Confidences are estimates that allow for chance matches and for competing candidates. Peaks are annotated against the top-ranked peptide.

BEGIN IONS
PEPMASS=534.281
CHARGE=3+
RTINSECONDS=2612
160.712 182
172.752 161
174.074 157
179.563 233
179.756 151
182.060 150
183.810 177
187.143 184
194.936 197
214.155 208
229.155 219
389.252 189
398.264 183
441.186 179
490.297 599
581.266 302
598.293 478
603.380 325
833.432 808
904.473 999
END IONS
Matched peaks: 389.252 (y3); 490.297 (y4); 603.380 (y5); 833.432 (y7); 904.473 (y8); 598.293 (b5); 581.266 (b5-NH3); 214.155 (a2)
Sequences that fit:
1. QIQNNVADDLTTIR (very likely, 90%)
Molecular formula: C66H113N21O25 | Calculated mass: 1599.8216 Da | Share of listed intensity explained: 64% | Backbone bonds with an ion: 6 of 13

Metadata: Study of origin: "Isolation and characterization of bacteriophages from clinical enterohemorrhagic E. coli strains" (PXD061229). Eight temperate bacteriophages isolated from clinical enterohemorrhagic E. coli isolates were characterized by genome sequencing, electron microscopy and receptor identification. Proteomics of CsCl-purified phage particles confirmed which predicted phage proteins are present in the virions. Each run is one purified phage. Conditions of this sample: organism: Escherichia phage; strain: phi315; material: CsCl-purified phage particles; shiga toxin gene: absent. Protein cleavage by trypsin. Acquired on Orbitrap Fusion Lumos with HCD.